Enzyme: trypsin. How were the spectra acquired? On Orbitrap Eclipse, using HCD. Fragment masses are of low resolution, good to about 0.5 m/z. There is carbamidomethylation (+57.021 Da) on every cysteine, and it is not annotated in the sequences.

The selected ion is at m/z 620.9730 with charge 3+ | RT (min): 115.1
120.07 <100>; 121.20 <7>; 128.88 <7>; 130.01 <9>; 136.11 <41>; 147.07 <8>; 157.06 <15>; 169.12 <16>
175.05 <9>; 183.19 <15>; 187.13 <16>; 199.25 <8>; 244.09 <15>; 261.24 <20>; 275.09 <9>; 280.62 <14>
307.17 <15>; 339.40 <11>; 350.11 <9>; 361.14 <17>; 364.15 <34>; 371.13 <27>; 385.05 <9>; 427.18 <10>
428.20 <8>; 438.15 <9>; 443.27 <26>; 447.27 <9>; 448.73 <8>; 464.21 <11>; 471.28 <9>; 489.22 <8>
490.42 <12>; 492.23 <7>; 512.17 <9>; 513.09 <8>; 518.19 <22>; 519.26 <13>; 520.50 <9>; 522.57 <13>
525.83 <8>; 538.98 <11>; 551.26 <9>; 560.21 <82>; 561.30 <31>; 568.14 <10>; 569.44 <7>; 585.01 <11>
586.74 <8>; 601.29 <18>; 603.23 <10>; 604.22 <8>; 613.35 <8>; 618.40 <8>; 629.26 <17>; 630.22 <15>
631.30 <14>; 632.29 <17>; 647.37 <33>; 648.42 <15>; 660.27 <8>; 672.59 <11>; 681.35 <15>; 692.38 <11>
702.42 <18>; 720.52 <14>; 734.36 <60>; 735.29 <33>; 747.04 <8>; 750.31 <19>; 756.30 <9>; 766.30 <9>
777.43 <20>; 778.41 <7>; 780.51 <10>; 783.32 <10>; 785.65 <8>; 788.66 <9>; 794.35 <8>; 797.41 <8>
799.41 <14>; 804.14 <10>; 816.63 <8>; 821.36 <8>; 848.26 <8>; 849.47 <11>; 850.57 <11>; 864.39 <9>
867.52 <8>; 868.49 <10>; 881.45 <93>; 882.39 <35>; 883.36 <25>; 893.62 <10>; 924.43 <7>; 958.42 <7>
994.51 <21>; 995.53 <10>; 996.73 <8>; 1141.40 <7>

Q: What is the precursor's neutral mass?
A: Computed: 1859.897 Da. Method: (m/z − 1.00728) × 3.

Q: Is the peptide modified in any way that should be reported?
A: Negative.

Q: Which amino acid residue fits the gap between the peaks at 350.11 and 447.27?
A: The gap equals 97.16 and corresponds to proline (P), which has a residue mass of 97.05.

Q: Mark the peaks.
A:
- y1, 147.07
- y2, 307.17
- y3, 364.15
- y5, 560.21
- y6, 647.37
- y7, 734.36
- y9, 994.51
- y13 2+, 756.30
- b2, 187.13
- b3, 350.11
- b4, 447.27
- b7, 867.52
- b2-H2O, 169.12
- a6, 692.38
- y5 2+ or b5 2+, 280.62
- y8 or y15 2+, 881.45
- Imm-F, 120.07
- Imm-Y, 136.11
- y5 isotope, 561.30
- y6 isotope, 648.42
- y7 isotope, 735.29
- y9 isotope, 995.53

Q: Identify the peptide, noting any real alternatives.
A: VSYPLCFIFSSPVGCK (confidence 99%)

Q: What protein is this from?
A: Glia maturation factor beta (GMFB, P60983), residues 82 to 97; number of other genes with the same peptide: 1.

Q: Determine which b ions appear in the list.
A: b2, b3, b4 and b7.